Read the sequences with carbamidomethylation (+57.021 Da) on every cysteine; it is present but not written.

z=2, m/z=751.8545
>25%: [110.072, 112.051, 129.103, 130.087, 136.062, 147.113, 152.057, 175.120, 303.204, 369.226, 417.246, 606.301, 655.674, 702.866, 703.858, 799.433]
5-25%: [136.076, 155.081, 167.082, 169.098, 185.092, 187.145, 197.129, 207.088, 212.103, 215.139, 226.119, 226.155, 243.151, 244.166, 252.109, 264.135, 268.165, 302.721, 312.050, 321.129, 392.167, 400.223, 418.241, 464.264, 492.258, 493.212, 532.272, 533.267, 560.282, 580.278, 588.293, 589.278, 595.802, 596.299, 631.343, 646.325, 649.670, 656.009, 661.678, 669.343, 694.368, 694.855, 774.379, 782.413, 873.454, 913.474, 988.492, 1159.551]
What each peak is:
- y1, 147.113
- y3, 303.204
- y4, 417.246
- y5, 532.272
- y6, 631.343
- y8, 799.433
- y8^2+, 400.223
- y9, 913.474
- b2, 215.139
- y1-H2O, 129.103
- y1-NH3, 130.087
- y8-NH3, 782.413
- y11-H3PO4^2+, 560.282
- y12-H3PO4^2+, 595.802
- y13-H3PO4^2+, 646.325
- b2-H2O, 197.129
- b3-H2O, 268.165
- b5-H3PO4, 492.258
- b6-H3PO4, 606.301
- b7-H2O^2+, 392.167
- b9-H3PO4, 873.454
- b10-H3PO4, 988.492
- b12-H3PO4, 1159.551
- b12-H3PO4^2+, 580.278
- a2, 187.145
- precursor-H3PO4^2+, 702.866
- int PA, 169.098
- int NP, 212.103
- int HN, 252.109
- immonium H, 110.072
- y12-H3PO4^2+ isotope, 596.299
Putative IDs:
1) ITAS[Phospho]HNPAVDNGVK [near certain]
Modified residues: phosphorylation on S4
Mass error: +1.2 ppm
Intensity explained: 53%
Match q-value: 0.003
Order not shown by the fragments: I1-T2, A3-H5, P7-A8, G12-V13

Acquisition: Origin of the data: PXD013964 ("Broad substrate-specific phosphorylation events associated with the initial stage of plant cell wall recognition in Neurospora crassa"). The sample originates from Neurospora crassa. Recorded for this sample: strain: FGSC 2489; genotype: wild type; medium: Vogel's salts, pre-grown on 2% sucrose; treatment: D-xylose; dose: 2 mM; time: 2 minute; extract: IMAC phosphopeptide enrichment. The digest was prepared with trypsin. The spectra were recorded on Q Exactive.